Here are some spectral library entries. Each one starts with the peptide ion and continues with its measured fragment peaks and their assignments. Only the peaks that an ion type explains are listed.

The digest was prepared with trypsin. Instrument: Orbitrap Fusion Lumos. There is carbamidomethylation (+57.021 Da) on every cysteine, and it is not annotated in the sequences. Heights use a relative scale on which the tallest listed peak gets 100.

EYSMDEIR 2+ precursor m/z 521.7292
136.076	31 (Y immonium)
158.092	6 (y1-NH3)
175.119	32 (y1)
265.118	34 (a2)
275.104	5 (b2-H2O)
288.203	24 (y2)
362.135	12 (b3-H2O)
417.246	22 (y3)
532.273	63 (y4)
663.314	30 (y5)
732.336	6 (y6-H2O)
750.343	100 (y6)
913.412	5 (y7)
Confidence: 99%